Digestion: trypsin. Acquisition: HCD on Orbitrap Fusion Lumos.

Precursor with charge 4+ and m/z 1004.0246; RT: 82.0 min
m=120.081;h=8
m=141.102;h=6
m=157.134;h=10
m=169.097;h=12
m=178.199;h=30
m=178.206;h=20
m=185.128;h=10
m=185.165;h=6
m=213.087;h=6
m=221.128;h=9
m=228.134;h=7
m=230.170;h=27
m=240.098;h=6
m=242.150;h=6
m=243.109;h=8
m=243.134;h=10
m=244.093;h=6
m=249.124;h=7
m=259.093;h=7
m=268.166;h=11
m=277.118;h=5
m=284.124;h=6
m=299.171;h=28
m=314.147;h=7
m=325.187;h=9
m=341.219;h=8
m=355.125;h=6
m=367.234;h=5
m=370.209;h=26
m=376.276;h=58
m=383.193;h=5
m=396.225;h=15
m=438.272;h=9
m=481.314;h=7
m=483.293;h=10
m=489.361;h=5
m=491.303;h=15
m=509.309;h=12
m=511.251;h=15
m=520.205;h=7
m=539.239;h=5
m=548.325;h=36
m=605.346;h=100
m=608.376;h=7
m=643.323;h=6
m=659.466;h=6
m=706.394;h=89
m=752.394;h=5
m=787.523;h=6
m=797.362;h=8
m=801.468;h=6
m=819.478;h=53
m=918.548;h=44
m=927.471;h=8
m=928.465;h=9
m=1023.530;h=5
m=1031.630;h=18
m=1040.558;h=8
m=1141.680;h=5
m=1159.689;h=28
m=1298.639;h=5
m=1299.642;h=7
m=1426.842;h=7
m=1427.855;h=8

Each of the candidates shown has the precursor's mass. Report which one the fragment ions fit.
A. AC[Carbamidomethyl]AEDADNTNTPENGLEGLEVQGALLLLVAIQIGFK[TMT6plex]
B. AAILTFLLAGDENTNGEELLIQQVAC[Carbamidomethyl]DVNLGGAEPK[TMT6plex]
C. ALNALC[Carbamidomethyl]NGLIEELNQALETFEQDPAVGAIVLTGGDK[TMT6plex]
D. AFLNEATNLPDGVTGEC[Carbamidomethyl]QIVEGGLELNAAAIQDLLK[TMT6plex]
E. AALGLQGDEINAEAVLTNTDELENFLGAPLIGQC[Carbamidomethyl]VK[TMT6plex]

Answer: C
b and y ions that find a matching peak: 1 for A, 1 for B, 18 for C, 2 for D and 1 for E.

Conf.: 99%
Peaks accounted for: 120.081 -> imm F | 141.102 -> internal-PA-CO | 157.134 -> a2 | 169.097 -> internal-PA | 185.128 -> b2 | 213.087 -> internal-DP | 221.128 -> internal-TF-CO | 228.134 -> internal-LN | 230.170 -> cleaved tag | 242.150 -> internal-GAI | 243.109 -> internal-NQ | 243.134 -> internal-IE | 244.093 -> internal-QD | 249.124 -> internal-TF | 259.093 -> internal-EE | 268.166 -> internal-PAV | 277.118 -> internal-FE | 284.124 -> internal-DPA | 299.171 -> b3 | 314.147 -> internal-NQA | 325.187 -> internal-PAVG | 341.219 -> internal-VGAI | 370.209 -> b4 | 376.276 -> y1 | 383.193 -> internal-DPAV | 396.225 -> internal-PAVGA | 483.293 -> b5 | 491.303 -> y2 | 509.309 -> internal-PAVGAI | 520.205 -> internal-FEQD | 548.325 -> y3 | 605.346 -> y4 | 643.323 -> b6 | 706.394 -> y5 | 797.362 -> b8-NH3 | 801.468 -> y6-H2O | 819.478 -> y6 | 918.548 -> y7 | 927.471 -> b9 | 1023.530 -> b10-NH3 | 1031.630 -> y8 | 1040.558 -> b10 | 1141.680 -> y10-H2O | 1159.689 -> y10 | 1298.639 -> b12 | 1299.642 -> b12 iso1 | 1426.842 -> y13 | 1427.855 -> y13 iso1